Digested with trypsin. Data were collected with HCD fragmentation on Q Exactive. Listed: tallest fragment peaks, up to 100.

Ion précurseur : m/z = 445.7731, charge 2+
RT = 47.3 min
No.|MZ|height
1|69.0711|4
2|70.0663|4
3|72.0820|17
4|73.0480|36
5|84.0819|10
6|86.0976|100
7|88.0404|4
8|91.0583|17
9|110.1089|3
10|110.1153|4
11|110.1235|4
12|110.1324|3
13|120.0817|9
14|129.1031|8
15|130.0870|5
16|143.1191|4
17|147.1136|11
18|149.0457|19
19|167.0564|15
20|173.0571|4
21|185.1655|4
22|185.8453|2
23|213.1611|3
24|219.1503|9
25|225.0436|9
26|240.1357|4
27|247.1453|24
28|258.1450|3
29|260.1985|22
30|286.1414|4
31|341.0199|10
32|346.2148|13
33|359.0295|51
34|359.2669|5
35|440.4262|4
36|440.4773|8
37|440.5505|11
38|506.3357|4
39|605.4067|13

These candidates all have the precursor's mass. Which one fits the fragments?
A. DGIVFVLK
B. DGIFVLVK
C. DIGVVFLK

Answer: A
Looking at matched b and y ions, we get 7 for A, 5 for B and 5 for C.

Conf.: 99%
Marked peaks:
- y1, 147.1136
- y2, 260.1985
- y3, 359.2669
- y4, 506.3357
- y5, 605.4067
- b2, 173.0571
- b3, 286.1414
- y1-H2O, 129.1031
- y1-NH3, 130.0870
- a1, 88.0404
- a3, 258.1450
- int(IV-CO), 185.1655
- int(IV), 213.1611
- int(VF-CO), 219.1503
- int(VF), 247.1453
- int(VFV), 346.2148
- immonium V, 72.0820
- immonium K-NH3, 84.0819
- immonium L/I, 86.0976
- immonium F, 120.0817